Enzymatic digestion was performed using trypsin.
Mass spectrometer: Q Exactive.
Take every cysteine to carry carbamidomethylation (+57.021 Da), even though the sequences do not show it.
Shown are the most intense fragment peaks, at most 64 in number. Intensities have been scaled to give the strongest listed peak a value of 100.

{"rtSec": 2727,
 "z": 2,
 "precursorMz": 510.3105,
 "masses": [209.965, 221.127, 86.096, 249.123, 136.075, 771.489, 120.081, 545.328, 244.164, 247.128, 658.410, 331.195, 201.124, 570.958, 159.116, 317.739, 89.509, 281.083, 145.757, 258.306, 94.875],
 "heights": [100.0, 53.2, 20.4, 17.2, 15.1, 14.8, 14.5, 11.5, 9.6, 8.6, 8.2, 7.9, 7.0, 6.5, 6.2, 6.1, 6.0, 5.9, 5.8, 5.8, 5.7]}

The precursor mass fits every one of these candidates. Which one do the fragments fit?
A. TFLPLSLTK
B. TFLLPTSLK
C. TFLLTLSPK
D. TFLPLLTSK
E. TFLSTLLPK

C, peptide TFLLTLSPK. The counts of b and y ions that match are 3 for A, 4 for B, 6 for C, 3 for D and 4 for E.

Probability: 99%
Peak annotations: a2 = 221.127 | L/I immonium = 86.096 | b2 = 249.123 | y7 = 771.489 | F immonium = 120.081 | y5 = 545.328 | y2 = 244.164 | y6 = 658.410 | y3 = 331.195 | LS internal = 201.124